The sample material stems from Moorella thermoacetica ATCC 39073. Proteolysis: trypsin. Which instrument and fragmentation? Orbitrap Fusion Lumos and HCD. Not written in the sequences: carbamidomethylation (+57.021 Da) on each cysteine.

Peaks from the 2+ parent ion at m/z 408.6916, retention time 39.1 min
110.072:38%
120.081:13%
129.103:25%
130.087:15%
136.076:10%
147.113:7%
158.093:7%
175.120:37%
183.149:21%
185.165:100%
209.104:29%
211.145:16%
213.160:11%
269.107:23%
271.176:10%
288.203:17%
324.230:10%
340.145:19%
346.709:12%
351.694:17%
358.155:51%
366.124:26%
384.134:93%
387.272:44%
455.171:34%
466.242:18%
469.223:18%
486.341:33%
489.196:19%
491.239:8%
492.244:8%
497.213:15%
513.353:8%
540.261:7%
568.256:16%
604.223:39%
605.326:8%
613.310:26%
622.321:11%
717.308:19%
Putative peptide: VIDMHAM, probability 95%
Modifications: none | Matched intensity: 45% | Backbone bonds with an ion: 4 of 6 | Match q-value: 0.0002 | Precursor neutral mass: 815.369 Da | Order taken from the database: H5-M7
Annotation:
358.155 y3
489.196 y4
604.223 y5
717.308 y6
213.160 b2
340.145 y3-H2O
185.165 a2
384.134 int(DMH)
455.171 int(DMHA)
110.072 H immonium